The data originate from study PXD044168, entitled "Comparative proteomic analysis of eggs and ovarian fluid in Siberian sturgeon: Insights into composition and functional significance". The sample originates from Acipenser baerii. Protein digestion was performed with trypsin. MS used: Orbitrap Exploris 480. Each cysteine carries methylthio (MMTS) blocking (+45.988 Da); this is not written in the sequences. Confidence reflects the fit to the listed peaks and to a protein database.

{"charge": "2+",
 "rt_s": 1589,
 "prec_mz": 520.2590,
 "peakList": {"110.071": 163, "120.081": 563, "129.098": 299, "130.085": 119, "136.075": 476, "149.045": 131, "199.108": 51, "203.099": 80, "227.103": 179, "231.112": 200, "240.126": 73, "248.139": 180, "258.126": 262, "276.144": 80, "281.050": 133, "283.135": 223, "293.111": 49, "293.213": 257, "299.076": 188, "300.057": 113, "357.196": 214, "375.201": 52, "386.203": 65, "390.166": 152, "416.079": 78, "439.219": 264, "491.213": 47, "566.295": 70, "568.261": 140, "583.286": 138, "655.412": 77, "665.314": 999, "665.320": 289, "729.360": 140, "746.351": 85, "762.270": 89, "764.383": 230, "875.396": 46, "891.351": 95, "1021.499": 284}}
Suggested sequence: QFVPEYEK, probable
PTMs: none
Chemical formula: C49H70N10O15
Precursor error: +1.2 ppm
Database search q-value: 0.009
Order not fixed by the main ion series: Q1-F2, Y6-K8
Peak labels: immonium F = 120.081, y(1)-NH3 = 130.085, immonium Y = 136.075, PE-CO internal = 199.108, PE internal = 227.103, a(2) = 248.139, b(2)-H2O = 258.126, EY internal = 293.111, b(3)-H2O = 357.196, b(3) = 375.201, PEY internal = 390.166, y(3) = 439.219, y(4) = 568.261, b(5)-H2O = 583.286, y(5) = 665.314, b(6)-H2O = 746.351, y(6) = 764.383, b(7)-H2O = 875.396